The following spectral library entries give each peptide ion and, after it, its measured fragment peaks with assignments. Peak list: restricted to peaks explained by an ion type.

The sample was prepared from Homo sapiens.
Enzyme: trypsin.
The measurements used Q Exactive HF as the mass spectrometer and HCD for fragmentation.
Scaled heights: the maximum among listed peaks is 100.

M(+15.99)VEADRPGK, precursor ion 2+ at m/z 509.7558
72.081 : 38 [Imm-V];
84.045 : 25 [Imm-E-H2O];
84.081 : 54 [Imm-K-NH3];
88.040 : 17 [Imm-D];
102.055 : 23 [Imm-E];
129.102 : 99 [y1-H2O];
130.087 : 24 [y1-NH3];
147.113 : 72 [y1];
219.116 : 84 [a2];
247.112 : 14 [b2];
378.191 : 15 [y7-NH3(2+)];
386.698 : 39 [y7(2+)];
477.756 : 38 [parent-CH4SO(2+)];
500.749 : 16 [parent-H2O(2+)];
572.312 : 14 [y5];
643.351 : 36 [y6];
772.395 : 100 [y7];
871.471 : 13 [y8]
Estimated confidence: very high, 99%

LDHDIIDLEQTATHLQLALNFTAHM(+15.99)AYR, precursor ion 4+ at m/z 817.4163
229.118 : 23 [b2];
253.094 : 46 [internal-DH];
347.161 : 23 [y5(2+)];
366.179 : 51 [b3];
481.204 : 99 [b4];
492.254 : 26 [y4-CH4SO];
556.254 : 24 [y4];
594.287 : 100 [b5];
629.317 : 39 [y5-CH4SO];
693.313 : 56 [y5];
700.356 : 39 [y6-CH4SO];
707.375 : 43 [b6];
760.387 : 30 [y26(4+)];
760.635 : 51 [y26(4+) isotope];
760.884 : 46 [y26(4+) 2nd isotope];
764.356 : 70 [y6];
801.409 : 69 [b21(3+)];
813.163 : 33 [parent-NH3(4+)];
813.406 : 27 [parent-NH3(4+) isotope];
822.398 : 60 [b7];
865.400 : 75 [y7];
901.475 : 28 [y15(2+)];
922.466 : 48 [b16(2+)];
935.481 : 42 [b8];
951.987 : 23 [y16(2+)];
979.009 : 39 [b17(2+)];
987.499 : 23 [y17(2+)];
1005.519 : 23 [b18-H2O(2+)];
1012.471 : 39 [y8];
1014.520 : 62 [b18(2+)];
1038.026 : 28 [y18(2+)];
1064.526 : 41 [b9];
1093.547 : 26 [y19-NH3(2+)];
1102.067 : 44 [y19(2+)];
1126.523 : 60 [y9];
1175.599 : 30 [y10-CH4SO];
1239.604 : 25 [y10]
Estimated confidence: very high, 99%

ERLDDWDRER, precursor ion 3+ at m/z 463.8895
102.055 : 11 [a1];
112.087 : 13 [Imm-R-NH3];
159.092 : 22 [Imm-W];
175.119 : 51 [y1];
230.635 : 31 [y3(2+)];
269.125 : 12 [b2-NH3];
286.153 : 8 [b2];
304.163 : 11 [y2];
381.188 : 100 [y5(2+)];
420.875 : 25 [y9(3+)];
438.700 : 22 [y6(2+)];
443.238 : 9 [y3-NH3];
457.886 : 27 [parent-H2O(3+)];
514.263 : 20 [b4];
552.757 : 24 [y8(2+)];
558.263 : 18 [y4-NH3];
608.269 : 11 [b9(2+)];
611.283 : 13 [b5-H2O];
629.288 : 64 [b5];
930.400 : 9 [b7]
Estimated confidence: very high, 99%